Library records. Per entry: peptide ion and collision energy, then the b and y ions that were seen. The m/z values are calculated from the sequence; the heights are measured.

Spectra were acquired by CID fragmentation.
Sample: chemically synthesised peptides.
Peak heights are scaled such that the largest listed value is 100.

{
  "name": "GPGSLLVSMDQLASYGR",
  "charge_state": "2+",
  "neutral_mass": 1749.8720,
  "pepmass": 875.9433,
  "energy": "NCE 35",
  "peaks": [[299.135, 1, "b4+"], [395.204, 6, "y3+"], [412.219, 2, "b5+"], [482.236, 16, "y4+"], [520.745, 1, "y9++"], [525.303, 6, "b6+"], [553.273, 14, "y5+"], [564.261, 1, "y10++"], [613.795, 1, "y11++"], [624.372, 15, "b7+"], [666.357, 9, "y6+"], [670.337, 1, "y12++"], [711.404, 4, "b8+"], [726.879, 1, "y13++"], [770.395, 2, "y14++"], [794.416, 12, "y7+"], [798.906, 1, "y15++"], [842.444, 4, "b9+"], [847.433, 2, "y16++"], [909.442, 19, "y8+"], [957.471, 7, "b10+"], [1040.483, 21, "y9+"], [1085.530, 3, "b11+"], [1127.515, 100, "y10+"], [1198.614, 7, "b12+"], [1226.583, 46, "y11+"], [1269.651, 11, "b13+"], [1339.667, 23, "y12+"], [1356.683, 3, "b14+"], [1452.752, 5, "y13+"], [1519.746, 5, "b15+"], [1539.784, 1, "y14+"], [1576.768, 1, "b16+"], [1596.805, 1, "y15+"]]
}

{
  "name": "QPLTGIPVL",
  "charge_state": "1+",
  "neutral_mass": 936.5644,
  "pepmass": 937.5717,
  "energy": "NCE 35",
  "peaks": [[328.223, 13, "y3+"], [339.203, 2, "b3+"], [440.250, 2, "b4+"], [441.307, 1, "y4+"], [497.272, 3, "b5+"], [498.329, 1, "y5+"], [599.376, 4, "y6+"], [610.356, 100, "b6+"], [707.409, 3, "b7+"], [712.460, 4, "y7+"], [806.477, 23, "b8+"], [809.513, 1, "y8+"]]
}

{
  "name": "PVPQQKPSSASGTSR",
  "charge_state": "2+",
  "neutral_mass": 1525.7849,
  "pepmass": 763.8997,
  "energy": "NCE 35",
  "peaks": [[262.151, 1, "y2+"], [294.181, 1, "b3+"], [333.164, 1, "y7++"], [363.199, 1, "y3+"], [376.680, 1, "y8++"], [388.227, 1, "b7++"], [420.220, 1, "y4+"], [422.240, 1, "b4+"], [475.259, 1, "b9++"], [489.254, 1, "y10++"], [507.252, 1, "y5+"], [550.298, 1, "b5+"], [553.283, 1, "y11++"], [578.289, 1, "y6+"], [617.313, 1, "y12++"], [633.328, 1, "b13++"], [665.839, 100, "y13++"], [676.844, 1, "b14++"], [678.393, 2, "b6+"], [715.373, 2, "y14++"], [752.353, 1, "y8+"], [775.446, 1, "b7+"], [849.406, 20, "y9+"], [862.478, 1, "b8+"], [949.510, 1, "b9+"], [977.501, 5, "y10+"], [1020.547, 1, "b10+"], [1105.560, 3, "y11+"], [1107.579, 1, "b11+"], [1164.601, 1, "b12+"], [1233.618, 1, "y12+"], [1265.648, 1, "b13+"], [1330.671, 2, "y13+"], [1352.680, 1, "b14+"], [1429.739, 1, "y14+"]]
}